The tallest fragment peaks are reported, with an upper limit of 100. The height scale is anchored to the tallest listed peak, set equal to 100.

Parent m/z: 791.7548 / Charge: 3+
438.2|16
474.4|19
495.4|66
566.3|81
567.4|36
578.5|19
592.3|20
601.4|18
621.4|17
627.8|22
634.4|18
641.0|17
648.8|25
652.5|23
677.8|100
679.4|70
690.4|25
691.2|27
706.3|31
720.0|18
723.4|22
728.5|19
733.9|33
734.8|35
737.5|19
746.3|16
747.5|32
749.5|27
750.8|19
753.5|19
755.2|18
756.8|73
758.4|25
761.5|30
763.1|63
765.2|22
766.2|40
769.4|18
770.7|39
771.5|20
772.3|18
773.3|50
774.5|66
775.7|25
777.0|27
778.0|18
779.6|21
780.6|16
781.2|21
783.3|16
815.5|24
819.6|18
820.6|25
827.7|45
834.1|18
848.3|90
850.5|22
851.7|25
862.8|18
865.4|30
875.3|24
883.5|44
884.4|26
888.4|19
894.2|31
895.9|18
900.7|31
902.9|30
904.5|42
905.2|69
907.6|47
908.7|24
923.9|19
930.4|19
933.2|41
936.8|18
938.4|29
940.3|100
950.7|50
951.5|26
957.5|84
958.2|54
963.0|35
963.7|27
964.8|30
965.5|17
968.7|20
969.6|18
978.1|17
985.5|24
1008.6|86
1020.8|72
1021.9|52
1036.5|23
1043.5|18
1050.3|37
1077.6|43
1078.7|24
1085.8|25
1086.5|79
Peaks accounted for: no ion series assigned
Interpretation: unknown

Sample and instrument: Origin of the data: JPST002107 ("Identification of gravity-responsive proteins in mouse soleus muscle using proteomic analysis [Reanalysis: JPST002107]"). Material from Mus musculus was analysed. Sample conditions: strain: C57BL/6J; material: soleus muscle; treatment: hypergravity. Proteins were cut into peptides with trypsin. Spectra from LTQ Orbitrap Elite. Low-resolution MS/MS; allow 0.5 m/z on fragment masses.